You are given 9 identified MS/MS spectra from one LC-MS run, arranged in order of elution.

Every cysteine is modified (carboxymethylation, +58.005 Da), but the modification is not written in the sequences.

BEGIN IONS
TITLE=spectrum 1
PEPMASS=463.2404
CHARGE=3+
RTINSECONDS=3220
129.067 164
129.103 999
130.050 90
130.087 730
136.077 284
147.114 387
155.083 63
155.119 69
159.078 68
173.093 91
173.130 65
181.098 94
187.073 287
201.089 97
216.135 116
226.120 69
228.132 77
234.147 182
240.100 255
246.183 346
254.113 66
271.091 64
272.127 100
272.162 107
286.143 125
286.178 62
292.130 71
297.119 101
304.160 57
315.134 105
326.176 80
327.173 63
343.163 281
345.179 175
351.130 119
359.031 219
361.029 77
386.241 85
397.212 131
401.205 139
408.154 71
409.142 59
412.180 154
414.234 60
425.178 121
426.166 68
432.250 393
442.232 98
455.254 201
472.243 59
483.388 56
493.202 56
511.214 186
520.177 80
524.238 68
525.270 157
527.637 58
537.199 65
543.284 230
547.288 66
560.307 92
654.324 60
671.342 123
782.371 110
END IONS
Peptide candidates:
1. QPDSLSSIENAVK: very likely
Monoisotopic mass: 1386.6991 Da | Matched intensity: 35%
Annotation:
129.103  y1-H2O
130.087  y1-NH3
147.114  y1
216.135  y4 2+
226.120  b2
246.183  y2
297.119  internal ENA-H2O
315.134  internal ENA
414.234  y4-NH3
524.238  b5-NH3
543.284  y5-NH3
560.307  y5

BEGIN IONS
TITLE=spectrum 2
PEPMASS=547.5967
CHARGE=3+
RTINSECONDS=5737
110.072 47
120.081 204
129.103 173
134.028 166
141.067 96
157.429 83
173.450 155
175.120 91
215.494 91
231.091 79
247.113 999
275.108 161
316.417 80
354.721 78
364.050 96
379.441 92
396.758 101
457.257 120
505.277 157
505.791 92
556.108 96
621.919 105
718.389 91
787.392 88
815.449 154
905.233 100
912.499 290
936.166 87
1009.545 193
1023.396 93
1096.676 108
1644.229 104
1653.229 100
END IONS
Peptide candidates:
1. CLADGNPPPHFSISK: very likely
Monoisotopic mass: 1639.7664 Da | Matched intensity: 55%
Annotation:
110.072  imm(H)
120.081  imm(F)
129.103  y1-H2O
134.028  a1
247.113  a2
275.108  b2
505.277  y9 2+
718.389  y6
815.449  y7
912.499  y8
1009.545  y9

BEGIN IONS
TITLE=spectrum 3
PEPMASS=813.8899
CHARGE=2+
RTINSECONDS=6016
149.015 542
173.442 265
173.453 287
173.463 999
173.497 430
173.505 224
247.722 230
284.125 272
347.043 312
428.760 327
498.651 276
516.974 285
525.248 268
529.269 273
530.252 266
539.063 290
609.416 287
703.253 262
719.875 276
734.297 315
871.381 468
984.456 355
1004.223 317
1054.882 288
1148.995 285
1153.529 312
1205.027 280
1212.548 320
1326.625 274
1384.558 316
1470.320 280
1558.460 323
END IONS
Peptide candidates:
1. ETALDILHNENSDR: very likely
Monoisotopic mass: 1625.7645 Da | Matched intensity: 19%
Annotation:
284.125  b3-H2O
530.252  b5
734.297  y6
871.381  y7
984.456  y8
1212.548  y10

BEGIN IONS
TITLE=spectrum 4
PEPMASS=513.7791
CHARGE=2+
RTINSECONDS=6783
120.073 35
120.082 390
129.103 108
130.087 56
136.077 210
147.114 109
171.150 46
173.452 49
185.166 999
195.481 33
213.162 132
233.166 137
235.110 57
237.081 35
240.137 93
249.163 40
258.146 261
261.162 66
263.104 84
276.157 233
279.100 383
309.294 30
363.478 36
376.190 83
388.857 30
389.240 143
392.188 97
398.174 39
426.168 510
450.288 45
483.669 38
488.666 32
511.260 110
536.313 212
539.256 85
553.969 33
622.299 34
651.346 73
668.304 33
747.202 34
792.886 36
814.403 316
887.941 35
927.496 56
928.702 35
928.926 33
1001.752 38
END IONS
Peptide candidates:
1. VIYDFIEK: near certain
Monoisotopic mass: 1025.5433 Da | Matched intensity: 83%
Annotation:
120.082  imm(F)
129.103  y1-H2O
130.087  y1-NH3
136.077  imm(Y)
147.114  y1
185.166  a2
213.162  b2
233.166  internal FI-CO
235.110  internal DF-CO
258.146  y2-H2O
261.162  internal FI
263.104  internal DF
276.157  y2
279.100  internal YD
376.190  internal DFI
389.240  y3
392.188  internal IYD
426.168  internal YDF
536.313  y4
539.256  internal IYDF
651.346  y5
814.403  y6
927.496  y7

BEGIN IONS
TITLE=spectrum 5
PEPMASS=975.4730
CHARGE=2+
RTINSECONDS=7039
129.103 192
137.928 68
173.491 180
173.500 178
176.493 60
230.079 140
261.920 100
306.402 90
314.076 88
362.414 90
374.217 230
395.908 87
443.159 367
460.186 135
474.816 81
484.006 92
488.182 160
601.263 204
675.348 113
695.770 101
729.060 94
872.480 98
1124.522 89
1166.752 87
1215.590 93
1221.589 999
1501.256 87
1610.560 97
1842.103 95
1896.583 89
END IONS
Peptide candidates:
1. (pyro)-QFDNLKPSGGYITGDQAR: very likely
Monoisotopic mass: 1948.9279 Da | Matched intensity: 42%
Annotation:
374.217  y3
460.186  a4
488.182  b4
601.263  b5
675.348  y13 2+
1124.522  y11
1221.589  y12

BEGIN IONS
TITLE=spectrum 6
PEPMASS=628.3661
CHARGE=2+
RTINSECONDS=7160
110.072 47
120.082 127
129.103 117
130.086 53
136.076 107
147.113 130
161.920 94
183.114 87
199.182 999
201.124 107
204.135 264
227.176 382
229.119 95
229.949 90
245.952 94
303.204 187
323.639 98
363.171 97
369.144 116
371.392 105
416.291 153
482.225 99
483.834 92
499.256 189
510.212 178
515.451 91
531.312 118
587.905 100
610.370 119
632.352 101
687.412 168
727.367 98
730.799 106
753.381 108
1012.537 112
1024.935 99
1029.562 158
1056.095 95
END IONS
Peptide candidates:
1. LIEVNGVDLVGK: near certain
Monoisotopic mass: 1254.7184 Da | Matched intensity: 55%
Annotation:
129.103  y1-H2O
130.086  y1-NH3
147.113  y1
199.182  a2
201.124  internal EV-CO
204.135  y2
227.176  b2
229.119  internal EV
303.204  y3
416.291  y4
531.312  y5
687.412  y7
1012.537  y10-NH3
1029.562  y10

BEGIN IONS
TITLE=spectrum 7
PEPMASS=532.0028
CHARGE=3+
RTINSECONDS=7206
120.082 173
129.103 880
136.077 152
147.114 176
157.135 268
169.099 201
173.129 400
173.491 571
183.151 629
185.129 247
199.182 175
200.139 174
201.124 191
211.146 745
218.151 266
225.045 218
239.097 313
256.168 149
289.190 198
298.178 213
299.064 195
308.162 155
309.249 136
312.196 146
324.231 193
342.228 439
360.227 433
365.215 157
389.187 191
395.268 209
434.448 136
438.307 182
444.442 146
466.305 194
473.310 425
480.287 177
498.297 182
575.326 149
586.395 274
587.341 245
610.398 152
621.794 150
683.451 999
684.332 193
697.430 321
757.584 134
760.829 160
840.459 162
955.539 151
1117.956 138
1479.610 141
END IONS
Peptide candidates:
1. IAKPLSSLTPLIAAAK: near certain
Monoisotopic mass: 1592.9865 Da | Matched intensity: 50%
Annotation:
129.103  y1-H2O
147.114  y1
157.135  a2
185.129  b2
200.139  y2-H2O
201.124  y2-NH3
218.151  y2
256.168  internal IAA
289.190  y3
298.178  internal PLS
312.196  internal LTP
324.231  internal PLI
342.228  y7 2+
360.227  y4
395.268  internal PLIA
466.305  internal PLIAA
473.310  y5
498.297  internal PLSSL
586.395  y6
610.398  b6
683.451  y7
697.430  b7

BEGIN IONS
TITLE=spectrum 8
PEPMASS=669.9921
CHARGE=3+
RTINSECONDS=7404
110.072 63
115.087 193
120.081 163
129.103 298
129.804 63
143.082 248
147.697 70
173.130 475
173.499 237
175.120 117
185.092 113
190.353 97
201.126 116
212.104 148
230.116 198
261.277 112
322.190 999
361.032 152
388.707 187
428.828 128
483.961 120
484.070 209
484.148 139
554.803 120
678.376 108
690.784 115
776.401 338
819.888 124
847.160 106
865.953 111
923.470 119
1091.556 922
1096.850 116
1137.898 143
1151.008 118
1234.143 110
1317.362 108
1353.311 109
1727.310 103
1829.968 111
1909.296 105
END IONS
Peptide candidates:
1. AASLGCNNKPAFPELDFR: very likely
Monoisotopic mass: 2006.9520 Da | Matched intensity: 55%
Annotation:
115.087  a2
120.081  imm(F)
143.082  b2
173.130  internal SL-CO
175.120  y1
201.126  internal SL
212.104  b3-H2O
230.116  b3
322.190  y2
388.707  y6 2+
776.401  y6
923.470  y7
1091.556  y9

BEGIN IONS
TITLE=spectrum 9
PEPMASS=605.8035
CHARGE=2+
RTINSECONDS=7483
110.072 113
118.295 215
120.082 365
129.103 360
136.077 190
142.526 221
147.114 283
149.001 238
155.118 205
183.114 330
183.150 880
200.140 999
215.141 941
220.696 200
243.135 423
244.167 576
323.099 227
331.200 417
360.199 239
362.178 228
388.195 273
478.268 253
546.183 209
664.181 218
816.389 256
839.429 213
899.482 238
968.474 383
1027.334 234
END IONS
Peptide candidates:
1. LEEFDVFSPK: near certain
Monoisotopic mass: 1209.5918 Da | Matched intensity: 42%
Annotation:
120.082  imm(F)
129.103  y1-H2O
147.114  y1
215.141  a2
243.135  b2
244.167  y2
331.200  y3
478.268  y4
839.429  y7
968.474  y8

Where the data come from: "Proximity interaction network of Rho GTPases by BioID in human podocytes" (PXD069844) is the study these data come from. Species of origin: Homo sapiens. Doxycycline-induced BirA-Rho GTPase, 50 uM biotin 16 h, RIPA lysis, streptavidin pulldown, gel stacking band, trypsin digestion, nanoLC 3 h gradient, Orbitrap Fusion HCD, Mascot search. Experimental condition: material: immortalized podocytes, streptavidin pulldown; treatment: BioID bait Cdc42; genotype: nucleotide-free mutant. Digestion of the proteins employed trypsin. Analysis was carried out on Orbitrap Fusion.